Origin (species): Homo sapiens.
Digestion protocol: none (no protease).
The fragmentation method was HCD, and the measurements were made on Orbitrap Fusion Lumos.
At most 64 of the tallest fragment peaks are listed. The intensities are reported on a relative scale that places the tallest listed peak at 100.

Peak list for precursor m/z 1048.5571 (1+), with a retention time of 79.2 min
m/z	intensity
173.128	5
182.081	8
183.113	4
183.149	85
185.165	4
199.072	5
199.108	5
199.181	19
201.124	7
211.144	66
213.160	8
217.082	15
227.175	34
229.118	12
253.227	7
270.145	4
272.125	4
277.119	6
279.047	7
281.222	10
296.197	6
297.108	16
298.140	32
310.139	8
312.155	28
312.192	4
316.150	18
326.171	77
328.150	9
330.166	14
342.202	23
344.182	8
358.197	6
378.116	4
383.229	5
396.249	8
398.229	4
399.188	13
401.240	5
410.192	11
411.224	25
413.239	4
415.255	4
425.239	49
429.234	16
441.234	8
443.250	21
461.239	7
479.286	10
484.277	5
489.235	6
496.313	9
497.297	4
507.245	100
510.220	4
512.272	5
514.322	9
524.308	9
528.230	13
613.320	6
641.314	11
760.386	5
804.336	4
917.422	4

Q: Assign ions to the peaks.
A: 182.08 [y1], 297.11 [y2], 410.19 [y3], 507.25 [y4], 227.18 [b2], 342.20 [b3], 443.25 [b4], 489.24 [y4-H2O], 425.24 [b4-H2O], 524.31 [b5-H2O], 199.18 [a2], 415.26 [a4], 298.14 [int DTV-H2O], 312.16 [int LDT-H2O], 316.15 [int DTV], 326.17 [int PLD], 330.17 [int LDT], 429.23 [int LDTV]

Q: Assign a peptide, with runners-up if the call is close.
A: LLDTVPLDY 99%

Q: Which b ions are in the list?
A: b2, b3 and b4.